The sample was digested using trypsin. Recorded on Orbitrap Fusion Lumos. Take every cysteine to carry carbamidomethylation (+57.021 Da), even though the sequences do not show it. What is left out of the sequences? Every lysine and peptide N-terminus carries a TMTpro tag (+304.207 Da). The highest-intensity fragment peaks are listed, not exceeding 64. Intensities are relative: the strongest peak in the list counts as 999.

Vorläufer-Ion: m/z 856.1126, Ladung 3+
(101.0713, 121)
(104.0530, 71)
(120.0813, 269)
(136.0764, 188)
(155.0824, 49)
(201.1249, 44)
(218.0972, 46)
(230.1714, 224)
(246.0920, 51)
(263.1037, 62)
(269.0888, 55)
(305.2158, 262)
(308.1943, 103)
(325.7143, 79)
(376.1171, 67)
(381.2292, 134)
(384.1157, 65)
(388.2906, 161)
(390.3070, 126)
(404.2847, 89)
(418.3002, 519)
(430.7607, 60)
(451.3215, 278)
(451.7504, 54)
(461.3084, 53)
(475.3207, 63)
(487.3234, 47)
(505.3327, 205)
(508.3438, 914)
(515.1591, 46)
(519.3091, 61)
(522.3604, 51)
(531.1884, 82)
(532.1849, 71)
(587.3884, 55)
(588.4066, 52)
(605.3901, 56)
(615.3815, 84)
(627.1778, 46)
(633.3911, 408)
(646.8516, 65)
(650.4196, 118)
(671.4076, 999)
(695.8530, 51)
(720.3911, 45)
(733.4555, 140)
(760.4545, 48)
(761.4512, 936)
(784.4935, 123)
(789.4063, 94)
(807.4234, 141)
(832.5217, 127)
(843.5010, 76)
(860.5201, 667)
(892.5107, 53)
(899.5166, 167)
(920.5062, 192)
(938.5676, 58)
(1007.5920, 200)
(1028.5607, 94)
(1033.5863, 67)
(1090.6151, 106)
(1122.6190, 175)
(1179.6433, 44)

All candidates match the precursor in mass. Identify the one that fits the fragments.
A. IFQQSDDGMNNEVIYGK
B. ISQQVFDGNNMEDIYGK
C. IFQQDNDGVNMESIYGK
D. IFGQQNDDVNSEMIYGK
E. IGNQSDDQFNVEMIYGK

The answer is ISQQVFDGNNMEDIYGK, option B. Totals of matched b and y ions: 5 for A, 14 for B, 5 for C, 5 for D and 6 for E.

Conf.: 0.99
Explained peaks:
671.4076  y3
761.4512  b4
508.3438  y2
860.5201  b5
418.3002  b1
633.3911  b3
451.3215  y1
120.0813  imm. F
305.2158  cleaved tag
505.3327  b2
1007.5920  b6
136.0764  imm. Y
1122.6190  b7
899.5166  y5
733.4555  a4
832.5217  a5
390.3070  a1
784.4935  y4
101.0713  imm. Q
1028.5607  y6
615.3815  b3-H2O
843.5010  b5-NH3
104.0530  imm. M
376.1171  internal MED
263.1037  internal FD
246.0920  internal NM
487.3234  b2-H2O
218.0972  internal NM-CO
1179.6433  b8